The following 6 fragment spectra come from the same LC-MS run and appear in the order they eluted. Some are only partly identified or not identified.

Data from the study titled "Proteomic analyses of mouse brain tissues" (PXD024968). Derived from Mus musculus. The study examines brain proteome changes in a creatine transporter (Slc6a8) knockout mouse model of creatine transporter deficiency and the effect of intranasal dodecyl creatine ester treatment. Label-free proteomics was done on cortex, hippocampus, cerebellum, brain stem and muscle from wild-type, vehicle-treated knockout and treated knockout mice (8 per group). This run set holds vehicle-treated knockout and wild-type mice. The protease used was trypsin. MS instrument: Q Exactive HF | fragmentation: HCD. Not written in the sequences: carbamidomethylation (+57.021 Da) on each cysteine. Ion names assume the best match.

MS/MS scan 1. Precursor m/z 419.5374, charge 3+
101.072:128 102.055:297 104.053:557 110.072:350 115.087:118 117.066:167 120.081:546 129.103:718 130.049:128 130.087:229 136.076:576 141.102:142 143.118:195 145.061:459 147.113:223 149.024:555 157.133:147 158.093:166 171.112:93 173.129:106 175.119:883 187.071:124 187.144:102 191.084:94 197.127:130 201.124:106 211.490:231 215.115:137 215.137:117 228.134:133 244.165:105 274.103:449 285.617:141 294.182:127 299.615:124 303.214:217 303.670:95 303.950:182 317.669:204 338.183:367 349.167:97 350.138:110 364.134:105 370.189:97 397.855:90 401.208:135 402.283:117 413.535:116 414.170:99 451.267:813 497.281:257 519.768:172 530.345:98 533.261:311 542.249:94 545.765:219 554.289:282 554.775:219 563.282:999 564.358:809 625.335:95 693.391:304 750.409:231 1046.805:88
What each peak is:
y1	175.119
y2	303.214
y3	402.283
y5	530.345
y6++	349.167
y9++	519.768
y10++	563.282
y1-NH3	158.093
y10-NH3++	554.775
a2	191.084
precursor-H2O+++	413.535
internal-GAV	228.134
imm. E	102.055
imm. M	104.053
Hits:
1. MSLVEEGAVKR with a calcium ion in place of two protons (+37.947 Da) (unlocalised) (confidence 90%)

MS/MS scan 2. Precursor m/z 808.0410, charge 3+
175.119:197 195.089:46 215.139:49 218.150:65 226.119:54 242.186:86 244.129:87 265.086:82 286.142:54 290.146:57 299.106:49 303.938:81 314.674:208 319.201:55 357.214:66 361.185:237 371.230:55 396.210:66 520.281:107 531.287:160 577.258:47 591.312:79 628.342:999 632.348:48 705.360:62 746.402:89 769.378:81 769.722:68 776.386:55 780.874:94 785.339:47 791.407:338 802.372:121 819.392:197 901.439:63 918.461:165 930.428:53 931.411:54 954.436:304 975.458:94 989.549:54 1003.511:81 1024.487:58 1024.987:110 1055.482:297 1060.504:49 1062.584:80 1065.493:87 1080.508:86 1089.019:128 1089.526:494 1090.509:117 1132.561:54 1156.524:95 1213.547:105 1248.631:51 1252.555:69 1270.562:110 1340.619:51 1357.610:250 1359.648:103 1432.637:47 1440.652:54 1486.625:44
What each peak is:
y1	175.119
y2	290.146
y3	361.185
y5	531.287
y6	628.342
y6++	314.674
y7	791.407
y7++	396.210
y8	954.436
y9	1055.482
y10	1156.524
y11	1213.547
y12	1270.562
y13	1357.610
y15++	802.372
b2	244.129
b3	357.214
b4	520.281
b5	591.312
b6	705.360
b7	819.392
b8	918.461
b9	1065.493
y12-H2O	1252.555
y14-CH4SO	1440.652
y14-H2O	1486.625
b2-H2O	226.119
b8-NH3	901.439
internal-TM[Dioxidation]	265.086
Hits:
1. KDLYANNVM[Oxidation]SGGTTM[Dioxidation]YPGIADR (confidence 90%)
Backbone bonds with an ion: 19 of 21
Source protein: Actin, alpha skeletal muscle (Acta1, P68134)

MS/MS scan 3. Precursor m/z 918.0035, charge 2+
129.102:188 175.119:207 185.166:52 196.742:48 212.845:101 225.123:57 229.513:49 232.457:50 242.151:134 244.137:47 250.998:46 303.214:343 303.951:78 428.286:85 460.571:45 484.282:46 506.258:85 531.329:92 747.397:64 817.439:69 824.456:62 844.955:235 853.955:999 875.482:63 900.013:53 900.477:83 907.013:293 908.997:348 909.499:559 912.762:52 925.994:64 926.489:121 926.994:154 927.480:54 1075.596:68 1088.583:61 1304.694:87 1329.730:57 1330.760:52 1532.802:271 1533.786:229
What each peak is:
y2	303.214
y4	531.329
y6	747.397
y7	875.482
y11	1329.730
b2	242.151
b4	506.258
b11	1304.694
b13	1532.802
b14++	844.955
y1-H2O	129.102
b2-NH3	225.123
precursor-H2O++	908.997
precursor-NH3++	909.499
Hits:
1. IQLELNQVKSEIDRK + a sodium ion in place of a proton (+21.982 Da) (site open) (confidence 90%)

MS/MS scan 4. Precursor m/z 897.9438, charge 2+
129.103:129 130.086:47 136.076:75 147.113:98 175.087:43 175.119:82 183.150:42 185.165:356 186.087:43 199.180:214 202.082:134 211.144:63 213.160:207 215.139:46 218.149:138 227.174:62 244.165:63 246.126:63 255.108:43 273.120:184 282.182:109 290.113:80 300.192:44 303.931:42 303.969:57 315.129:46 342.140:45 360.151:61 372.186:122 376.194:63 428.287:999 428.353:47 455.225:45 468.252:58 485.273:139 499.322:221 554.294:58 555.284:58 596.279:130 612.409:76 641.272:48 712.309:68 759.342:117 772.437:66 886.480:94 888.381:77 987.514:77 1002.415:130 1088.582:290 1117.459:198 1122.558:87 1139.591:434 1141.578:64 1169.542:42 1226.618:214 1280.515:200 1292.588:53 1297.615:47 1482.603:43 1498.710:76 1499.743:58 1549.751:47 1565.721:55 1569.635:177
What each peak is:
y1	147.113
y2	218.149
y4	428.287
y5	499.322
y6	612.409
y7	772.437
y8	886.480
y10	1088.582
y1-H2O	129.103
y1-NH3	130.086
internal-LAP	282.182
Hits:
1. VVSTASCTTNCLAPLAK with an M+2 precursor (confidence 85%)
2. something else (confidence 15%)
Backbone bonds with an ion: 8 of 16
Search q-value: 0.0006
Source protein: glyceraldehyde-3-phosphate dehydrogenase (phosphorylating) (Gm6498, Q8BJ40)

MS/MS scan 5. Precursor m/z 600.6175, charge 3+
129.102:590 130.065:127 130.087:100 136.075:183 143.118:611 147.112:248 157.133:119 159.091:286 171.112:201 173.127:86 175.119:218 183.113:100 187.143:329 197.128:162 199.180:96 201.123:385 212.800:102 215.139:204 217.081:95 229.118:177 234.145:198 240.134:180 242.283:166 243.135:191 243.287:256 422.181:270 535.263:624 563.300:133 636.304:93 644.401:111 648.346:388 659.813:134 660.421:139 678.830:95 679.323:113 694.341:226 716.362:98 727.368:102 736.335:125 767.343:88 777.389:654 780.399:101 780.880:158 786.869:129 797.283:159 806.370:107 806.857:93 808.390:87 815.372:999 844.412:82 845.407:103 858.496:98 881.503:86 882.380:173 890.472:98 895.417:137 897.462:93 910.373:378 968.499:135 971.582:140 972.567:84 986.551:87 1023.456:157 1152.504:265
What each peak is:
y1	175.119
y3	422.181
y4	535.263
y5	648.346
y6	777.389
y7	890.472
y12++	736.335
y14++	815.372
b2	171.112
b8	797.283
b9	910.373
b10	1023.456
b11	1152.504
y14-H2O++	806.370
y14-NH3++	806.857
a2	143.118
a9	882.380
internal-SL-CO	173.127
internal-SL-H2O	183.113
internal-SL	201.123
internal-IE-CO	215.139
internal-TD	217.081
internal-IE	243.135
Hits:
1. GLGTDEDSLIEIICSR + a sodium ion in place of a proton (+21.982 Da) (site open) (confidence 90%)
Source protein: Annexin A2 (Anxa2, P07356)

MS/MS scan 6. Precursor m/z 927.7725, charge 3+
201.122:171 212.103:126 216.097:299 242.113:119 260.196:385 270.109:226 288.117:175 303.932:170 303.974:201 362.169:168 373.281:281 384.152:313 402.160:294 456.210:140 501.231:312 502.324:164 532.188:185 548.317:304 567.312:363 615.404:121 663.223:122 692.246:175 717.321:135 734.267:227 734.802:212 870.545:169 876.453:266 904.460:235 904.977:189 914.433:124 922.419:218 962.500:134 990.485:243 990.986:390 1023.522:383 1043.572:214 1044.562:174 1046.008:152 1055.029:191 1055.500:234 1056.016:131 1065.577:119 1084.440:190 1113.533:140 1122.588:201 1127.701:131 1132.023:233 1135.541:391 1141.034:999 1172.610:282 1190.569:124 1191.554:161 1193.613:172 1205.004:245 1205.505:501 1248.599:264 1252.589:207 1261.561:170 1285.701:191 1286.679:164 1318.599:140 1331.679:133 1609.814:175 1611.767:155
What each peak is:
y2	260.196
y3	373.281
y4	502.324
y5	615.404
y9	1043.572
y10	1172.610
y11	1285.701
y19++	1055.029
y21++	1141.034
y22++	1190.569
b3	288.117
b4	402.160
b5	501.231
y18-H2O++	962.500
y19-H2O++	1046.008
y21-H2O++	1132.023
b3-H2O	270.109
b4-H2O	384.152
internal-PNILE	567.312
Hits:
1. DATNVGDEGGFAPNILENNEALELLK with a potassium ion in place of a proton (+37.956 Da) (unlocalised) (confidence 40%)
2. something else (confidence 60%)